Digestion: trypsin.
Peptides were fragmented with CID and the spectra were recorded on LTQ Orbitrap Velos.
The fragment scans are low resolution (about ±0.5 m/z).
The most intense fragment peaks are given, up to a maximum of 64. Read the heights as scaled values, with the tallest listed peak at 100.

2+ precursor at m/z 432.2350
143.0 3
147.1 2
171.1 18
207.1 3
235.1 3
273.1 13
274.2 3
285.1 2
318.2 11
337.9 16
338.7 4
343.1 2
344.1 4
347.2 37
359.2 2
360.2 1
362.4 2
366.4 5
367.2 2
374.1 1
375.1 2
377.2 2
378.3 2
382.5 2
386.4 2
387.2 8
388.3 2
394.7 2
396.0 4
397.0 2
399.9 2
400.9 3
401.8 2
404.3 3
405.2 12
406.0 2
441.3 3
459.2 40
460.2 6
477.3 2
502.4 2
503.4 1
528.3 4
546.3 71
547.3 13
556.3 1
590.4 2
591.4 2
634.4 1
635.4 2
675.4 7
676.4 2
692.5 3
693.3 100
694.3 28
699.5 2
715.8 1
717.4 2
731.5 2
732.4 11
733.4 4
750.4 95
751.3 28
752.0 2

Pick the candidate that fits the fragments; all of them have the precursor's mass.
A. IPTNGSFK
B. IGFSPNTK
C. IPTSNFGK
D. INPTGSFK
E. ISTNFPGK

The answer is B.

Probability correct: 0.99
Identified fragments:
y4	459.2
y5 +S	546.3
y6 +F	693.3
y6^2	347.2
y7 +G	750.4
b2 +IG	171.1
b3 +F	318.2
b4 +S	405.2
y4-18	441.3
y5-18	528.3
y6-18	675.4
y7-18	732.4
b4-18	387.2
a2	143.0
a4	377.2
b4-18 M+1	388.3
b4 M+1	406.0
y4 M+1	460.2
y5 M+1	547.3
y6-18 M+1	676.4
y6 M+1	694.3
y7 M+1	751.3